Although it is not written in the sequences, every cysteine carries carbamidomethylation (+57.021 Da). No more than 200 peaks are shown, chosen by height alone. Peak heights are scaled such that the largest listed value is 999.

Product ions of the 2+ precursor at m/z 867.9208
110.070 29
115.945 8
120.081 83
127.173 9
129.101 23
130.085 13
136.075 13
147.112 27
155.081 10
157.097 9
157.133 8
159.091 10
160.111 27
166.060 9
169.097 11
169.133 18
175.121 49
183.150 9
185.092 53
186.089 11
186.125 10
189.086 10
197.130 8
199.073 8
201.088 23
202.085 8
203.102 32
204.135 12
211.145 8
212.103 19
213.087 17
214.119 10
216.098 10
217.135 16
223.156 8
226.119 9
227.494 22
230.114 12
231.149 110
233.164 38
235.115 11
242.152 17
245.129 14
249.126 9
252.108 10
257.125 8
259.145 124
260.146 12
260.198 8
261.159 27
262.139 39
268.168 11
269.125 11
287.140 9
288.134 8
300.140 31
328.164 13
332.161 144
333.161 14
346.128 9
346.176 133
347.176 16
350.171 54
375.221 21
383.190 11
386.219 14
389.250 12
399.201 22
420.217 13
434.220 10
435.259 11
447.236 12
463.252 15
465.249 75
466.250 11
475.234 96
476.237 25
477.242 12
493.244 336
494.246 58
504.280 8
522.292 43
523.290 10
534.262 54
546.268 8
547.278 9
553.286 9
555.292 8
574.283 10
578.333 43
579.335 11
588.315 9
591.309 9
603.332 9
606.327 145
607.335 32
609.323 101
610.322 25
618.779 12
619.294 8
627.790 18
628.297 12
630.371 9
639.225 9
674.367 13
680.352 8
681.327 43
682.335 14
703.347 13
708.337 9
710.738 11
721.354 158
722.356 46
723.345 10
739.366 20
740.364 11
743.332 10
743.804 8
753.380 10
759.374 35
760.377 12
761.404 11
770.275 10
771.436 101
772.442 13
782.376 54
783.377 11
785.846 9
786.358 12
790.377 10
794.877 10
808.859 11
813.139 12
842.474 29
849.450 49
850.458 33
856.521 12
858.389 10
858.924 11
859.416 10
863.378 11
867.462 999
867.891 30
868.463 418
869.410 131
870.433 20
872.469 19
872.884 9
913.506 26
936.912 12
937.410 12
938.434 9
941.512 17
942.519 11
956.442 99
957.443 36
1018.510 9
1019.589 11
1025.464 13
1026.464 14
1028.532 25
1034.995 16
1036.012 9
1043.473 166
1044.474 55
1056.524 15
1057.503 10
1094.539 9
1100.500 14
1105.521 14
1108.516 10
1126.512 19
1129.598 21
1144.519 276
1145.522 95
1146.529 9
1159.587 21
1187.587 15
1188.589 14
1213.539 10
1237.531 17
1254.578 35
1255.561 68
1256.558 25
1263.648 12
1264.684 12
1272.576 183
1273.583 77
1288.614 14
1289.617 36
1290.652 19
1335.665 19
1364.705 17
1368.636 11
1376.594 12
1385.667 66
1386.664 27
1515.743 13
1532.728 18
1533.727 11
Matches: {"TTFLQTSSSTFGGGSTR": "almost certain, 99%"}
PTMs: none; Formula: C73H115N21O28; Intensity explained: 31%; Cleavages seen: 11 of 16; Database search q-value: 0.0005; Observed mass: 1733.827 Da; Residues whose order the peaks leave open: G14-T16
What each peak is:
175.121  y1 +R
420.217  y4 +GST
534.262  y6 +GG
681.327  y7 +F
782.376  y8 +T
956.442  y10 +SS
1043.473  y11 +S
1144.519  y12 +T
1272.576  y13 +Q
1385.667  y14 +L
1532.728  y15 +F
203.102  b2 +TT
350.171  b3 +F
463.252  b4 +L
591.309  b5 +Q
346.176  y3-NH3
938.434  y10-H2O
1025.464  y11-H2O
1126.512  y12-H2O
1254.578  y13-H2O
1255.561  y13-NH3
627.790  y13-H2O²⁺
1368.636  y14-NH3
185.092  b2-H2O
332.161  b3-H2O
574.283  b5-NH3
435.259  a4
189.086  int. TS
212.103  int. QT-H2O
230.114  int. QT
233.164  int. FL-CO
261.159  int. FL
120.081  Imm-F
347.176  y3-NH3 M+1
628.297  y13-H2O²⁺ M+1
682.335  y7 M+1
783.377  y8 M+1
957.443  y10 M+1
1026.464  y11-H2O M+1
1044.474  y11 M+1
1145.522  y12 M+1
1146.529  y12 M+2
1256.558  y13-NH3 M+1
1273.583  y13 M+1
1386.664  y14 M+1
1533.727  y15 M+1

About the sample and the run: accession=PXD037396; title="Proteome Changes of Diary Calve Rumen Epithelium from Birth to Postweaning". The sample comes from Bos taurus. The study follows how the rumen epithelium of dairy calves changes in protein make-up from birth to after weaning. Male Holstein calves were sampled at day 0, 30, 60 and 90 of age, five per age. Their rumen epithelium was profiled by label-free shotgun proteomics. Conditions of this sample: strain: Holstein; material: rumen epithelium. Digestion enzyme: trypsin. Recorded with HCD fragmentation (instrument: Q Exactive HF).